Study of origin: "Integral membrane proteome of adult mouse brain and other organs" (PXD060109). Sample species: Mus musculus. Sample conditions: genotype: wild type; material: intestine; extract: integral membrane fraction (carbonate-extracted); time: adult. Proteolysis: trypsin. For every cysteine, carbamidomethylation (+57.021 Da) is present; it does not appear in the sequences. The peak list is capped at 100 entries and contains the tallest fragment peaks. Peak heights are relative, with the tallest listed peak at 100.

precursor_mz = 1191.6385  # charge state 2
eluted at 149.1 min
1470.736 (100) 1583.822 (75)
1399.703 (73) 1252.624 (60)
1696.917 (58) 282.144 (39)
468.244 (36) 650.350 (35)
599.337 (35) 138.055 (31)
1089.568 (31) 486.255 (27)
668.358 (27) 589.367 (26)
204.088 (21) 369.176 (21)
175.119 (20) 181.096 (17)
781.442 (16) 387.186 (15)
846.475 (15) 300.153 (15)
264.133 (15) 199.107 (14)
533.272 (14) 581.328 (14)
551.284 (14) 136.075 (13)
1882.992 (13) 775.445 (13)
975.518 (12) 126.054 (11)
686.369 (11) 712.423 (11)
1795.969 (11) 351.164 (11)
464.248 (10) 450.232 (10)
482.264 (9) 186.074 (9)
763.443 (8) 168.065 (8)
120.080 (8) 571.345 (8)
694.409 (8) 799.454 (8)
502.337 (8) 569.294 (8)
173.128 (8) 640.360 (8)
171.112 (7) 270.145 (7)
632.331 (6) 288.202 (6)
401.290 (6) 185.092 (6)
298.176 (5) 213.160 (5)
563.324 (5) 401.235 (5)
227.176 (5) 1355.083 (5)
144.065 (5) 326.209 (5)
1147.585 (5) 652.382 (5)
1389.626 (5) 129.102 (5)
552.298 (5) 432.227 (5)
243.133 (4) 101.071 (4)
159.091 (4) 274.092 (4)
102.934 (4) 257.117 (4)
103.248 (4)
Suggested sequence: SLPTTSVIIAFYNEAWSTLLR (confident, 99%)
Chemical formula: C111H172N26O32; Calculated mass: 2381.2631 Da; Bond coverage: 17 of 20; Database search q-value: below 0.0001; Observed mass: 2381.262 Da
Identified fragments:
120.080: immonium F
136.075: immonium Y
159.091: immonium W
171.112: PT-CO internal
173.128: a2
175.119: y1
181.096: PT-H2O internal
199.107: PT internal
213.160: VI internal
227.176: II internal
282.144: PTT-H2O internal
288.202: y2
298.176: b3
300.153: PTT internal
387.186: PTTS internal
401.290: y3
482.264: b5-H2O
486.255: PTTSV internal
502.337: y4
569.294: b6-H2O
589.367: y5
599.337: PTTSVI internal
668.358: b7-H2O
686.369: b7
775.445: y6
781.442: b8-H2O
799.454: b8
846.475: y7
975.518: y8
1089.568: y9
1252.624: y10
1399.703: y11
1470.736: y12
1583.822: y13
1696.917: y14
1795.969: y15
1882.992: y16